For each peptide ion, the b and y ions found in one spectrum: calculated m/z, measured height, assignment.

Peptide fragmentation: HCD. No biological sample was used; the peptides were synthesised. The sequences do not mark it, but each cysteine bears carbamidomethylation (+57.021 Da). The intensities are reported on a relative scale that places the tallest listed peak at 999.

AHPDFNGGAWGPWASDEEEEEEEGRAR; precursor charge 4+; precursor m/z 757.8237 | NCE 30
[175.1190,40] y1
[209.1033,250] b2
[246.1561,10] y2
[341.6508,30] b6^2
[370.1616,40] b7^2
[398.6723,20] b8^2
[421.1830,10] b4
[459.2786,40] y4
[488.2281,10] y8^2
[527.2305,40] b10^2
[552.7495,40] y9^2
[555.7412,40] b11^2
[568.2514,40] b5
[588.3212,10] y5
[617.2708,40] y10^2
[640.2732,490] y16^3
[659.2803,90] y17^3
[681.7921,160] y11^2
[682.2944,150] b6
[721.3068,30] y18^3
[739.3158,130] b7
[782.8215,589] y13^2
[796.3373,190] b8
[818.3401,839] y14^2
[846.4064,30] y7
[867.3744,539] b9
[911.3798,490] y15^2
[959.9061,999] y16^2
[988.4169,759] y17^2
[1053.4537,140] b10
[1081.4565,160] y18^2
[1104.4916,10] y9
[1110.4752,220] b11
[1116.9751,20] y19^2

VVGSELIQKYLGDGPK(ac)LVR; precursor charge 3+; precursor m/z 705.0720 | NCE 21
[175.1190,30] y1
[199.1441,240] b2
[256.1656,30] b3
[274.1874,30] y2
[327.7185,40] y5^2
[343.1976,20] b4
[356.2292,60] y6^2
[387.2714,20] y3
[442.2534,50] y8^2
[472.2402,30] b5
[477.7846,80] b9^2
[498.7955,40] y9^2
[559.3162,90] b10^2
[580.3271,10] y10^2
[585.3243,50] b6
[615.8583,130] b11^2
[644.3690,70] b12^2
[654.4297,90] y5
[698.4083,50] b7
[701.8824,50] b13^2
[708.4039,110] y12^2
[711.4512,130] y6
[730.3932,40] b14^2
[764.9459,150] y13^2
[821.4880,120] y14^2
[826.4669,90] b8
[883.4996,400] y8
[886.0093,80] y15^2
[920.5144,30] b17^2
[929.5253,70] y16^2
[954.5618,50] b9
[958.0360,999] y17^2
[970.0486,20] b18^2
[996.5837,80] y9
[1007.5702,70] y18^2
[1117.6252,70] b10
[1159.6470,20] y10
[1230.7092,30] b11
[1287.7307,20] b12
[1402.7577,10] b13

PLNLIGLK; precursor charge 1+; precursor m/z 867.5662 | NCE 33
[147.1128,50] y1
[211.1441,100] b2
[260.1969,30] y2
[317.2183,190] y3
[325.1870,769] b3
[430.3024,290] y4
[438.2711,999] b4
[543.3865,130] y5
[551.3552,240] b5
[608.3766,180] b6
[657.4294,180] y6
[721.4607,80] b7
[770.5134,40] y7

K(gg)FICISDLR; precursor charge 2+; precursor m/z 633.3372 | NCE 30
[175.1190,100] y1
[288.2030,629] y2
[390.2136,200] b2
[403.2299,40] y3
[490.2620,200] y4
[503.2976,320] b3
[603.3461,140] y5
[663.3283,70] b4
[763.3767,749] y6
[776.4124,80] b5
[876.4608,999] y7
[978.4713,130] b7
[1023.5292,370] y8

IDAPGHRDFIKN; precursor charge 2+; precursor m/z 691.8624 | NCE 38
[133.0608,150] y1
[229.1183,999] b2
[261.1557,480] y2
[300.1554,140] b3
[374.2398,20] y3
[431.7119,90] b8^2
[505.2462,110] b9^2
[521.3082,40] y4
[542.2883,260] y9^2
[561.7881,30] b10^2
[577.8069,130] y10^2
[591.2885,50] b6
[625.8356,30] b11^2
[635.3204,50] y11^2
[792.4363,50] y6
[862.4166,170] b8
[929.4952,80] y7
[986.5167,120] y8
[1009.4850,260] b9
[1083.5695,350] y9
[1122.5691,160] b10
[1154.6066,90] y10
[1269.6334,70] y11

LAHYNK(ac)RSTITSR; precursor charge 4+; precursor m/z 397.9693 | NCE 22
[175.1190,40] y1
[182.1030,70] y3^2
[185.1284,10] b2
[238.6450,20] y4^2
[262.1510,200] y2
[322.1874,30] b3
[338.1823,10] b8^3
[363.1987,999] y3
[371.8648,80] b9^3
[410.7354,20] y7^2
[423.2299,20] y10^3
[443.2421,30] b11^3
[463.2538,40] b7^2
[468.9163,110] y11^3
[476.2827,60] y4
[485.2507,10] b4
[492.5953,859] y12^3
[495.7882,30] y8^2
[506.7698,60] b8^2
[552.8096,40] y9^2
[557.2936,839] b9^2
[613.8356,120] b10^2
[634.3413,110] y10^2

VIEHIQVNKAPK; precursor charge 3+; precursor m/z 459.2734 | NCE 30
[147.1128,330] y1
[213.1598,210] b2
[240.1343,20] b4^2
[244.1656,649] y2
[279.1739,20] y5^2
[315.2027,150] y3
[360.7056,40] b6^2
[392.7374,20] y7^2
[443.2976,50] y4
[449.2794,80] y8^2
[479.2613,80] b4
[517.8089,529] y9^2
[557.3406,160] y5
[566.8273,30] b10^2
[582.3302,999] y10^2
[592.3453,70] b5
[615.3537,30] b11^2
[638.8723,939] y11^2
[656.4090,160] y6
[720.4039,100] b6
[784.4676,230] y7
[819.4723,30] b7
[897.5516,180] y8
[1034.6106,40] y9

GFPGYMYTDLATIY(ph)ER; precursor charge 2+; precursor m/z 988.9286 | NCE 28
[175.1190,100] y1
[304.1616,30] y2
[359.1714,30] b4
[522.2347,50] b5
[547.1912,220] y3
[653.2752,30] b6
[660.2753,80] y4
[761.3229,250] y5
[832.3600,230] y6
[886.8837,999] y14^2
[945.4442,220] y7
[1060.4711,210] y8
[1161.5188,390] y9
[1324.5820,450] y10
[1455.6226,300] y11
[1618.6859,50] y12
[1675.7074,80] y13

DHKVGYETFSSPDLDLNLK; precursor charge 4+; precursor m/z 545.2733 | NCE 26
[147.1128,40] y1
[253.0931,80] b2
[260.1969,50] y2
[301.6790,10] y5^2
[358.2211,100] y6^2
[374.2398,90] y3
[381.1881,20] b3
[464.2609,999] y8^2
[465.7194,50] b8^2
[480.2565,30] b4
[487.3239,300] y4
[488.5528,10] b13^3
[507.7769,40] y9^2
[539.2536,80] b9^2
[582.7697,170] b10^2
[602.3508,719] y5
[626.2856,440] b11^2
[674.8120,10] b12^2
[700.3413,20] b6
[715.4349,400] y6
[732.3255,619] b13^2
[788.8676,10] b14^2
[829.3839,30] b7
[830.4618,310] y7
[846.3810,40] b15^2
[927.5146,160] y8
[930.4316,20] b8
[1077.5000,30] b9
[1164.5320,20] b10

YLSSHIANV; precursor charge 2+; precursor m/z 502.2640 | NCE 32
[118.0863,350] y1
[232.1292,380] y2
[277.1547,649] b2
[294.6425,30] b5^2
[303.1663,60] y3
[351.1845,40] b6^2
[364.1867,70] b3
[386.7030,20] b7^2
[416.2504,70] y4
[420.7323,10] y8^2
[443.7245,30] b8^2
[451.2187,20] b4
[553.3093,270] y5
[588.2776,500] b5
[640.3413,100] y6
[701.3617,340] b6
[727.3734,999] y7
[772.3988,260] b7
[840.4574,260] y8
[886.4418,190] b8

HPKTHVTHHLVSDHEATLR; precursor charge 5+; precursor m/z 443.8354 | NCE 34
[175.1190,759] y1
[235.1190,240] b2
[288.2030,160] y2
[301.1639,80] b5^2
[359.1897,80] b9^3
[363.6983,400] y6^2
[389.2507,400] y3
[396.8843,80] b10^3
[401.2219,120] b7^2
[421.2118,160] y7^2
[426.5581,120] y11^3
[460.2878,999] y4
[464.2616,120] b4
[464.7278,360] y8^2
[469.7514,280] b8^2
[497.2601,160] b13^3
[514.2620,200] y9^2
[538.2808,120] b9^2
[570.8040,80] y10^2
[589.3304,799] y5
[601.3205,40] b5
[618.3186,40] y16^3
[639.3335,80] y11^2
[700.3889,40] b6
[726.3893,160] y6
[801.4366,120] b7
[841.4163,120] y7
[928.4483,200] y8
[1027.5167,80] y9

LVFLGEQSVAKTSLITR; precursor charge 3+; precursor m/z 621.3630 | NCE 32
[175.1190,60] y1
[213.1598,500] b2
[276.1666,30] y2
[360.2282,160] b3
[389.2507,40] y3
[409.7584,20] y7^2
[473.3122,10] b4
[502.3347,30] y4
[538.3271,60] y10^2
[589.3668,60] y5
[602.3564,120] y11^2
[666.8777,70] y12^2
[690.4145,200] y6
[695.3884,919] y13^2
[751.9305,410] y14^2
[818.5094,150] y7
[825.4647,999] y15^2
[874.9989,100] y16^2
[889.5466,340] y8
[988.6149,100] y9
[1075.6470,150] y10
[1203.7056,60] y11
[1389.7697,60] y13

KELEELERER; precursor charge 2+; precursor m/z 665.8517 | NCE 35
[175.1190,880] y1
[258.1448,129] b2
[304.1616,183] y2
[351.6983,75] y5^2
[371.2289,118] b3
[416.2196,225] y6^2
[460.2627,247] y3
[480.7409,32] y7^2
[500.2715,97] b4
[537.2829,999] y8^2
[589.3052,75] y4
[601.8042,258] y9^2
[629.3141,54] b5
[702.3893,161] y5
[742.3981,43] b6
[831.4319,129] y6
[871.4407,107] b7
[960.4745,150] y7
[1027.5419,75] b8
[1073.5586,97] y8
[1156.5845,204] b9

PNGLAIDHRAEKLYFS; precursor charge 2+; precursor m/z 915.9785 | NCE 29
[212.1030,143] b2
[253.1183,95] y2
[269.1244,285] b3
[382.2085,190] b4
[453.2456,143] b5
[587.8018,48] b11^2
[651.8493,285] b12^2
[657.3607,95] y5
[681.3566,238] b7
[708.3913,523] b13^2
[789.9230,856] b14^2
[810.4307,190] y14^2
[863.4572,999] b15^2
[867.4521,143] y15^2
[974.5167,48] b9
[1013.5414,95] y8
[1045.5537,143] b10
[1150.6003,428] y9
[1174.5963,95] b11
[1265.6273,190] y10
[1302.6913,95] b12
[1378.7114,143] y11
[1449.7485,190] y12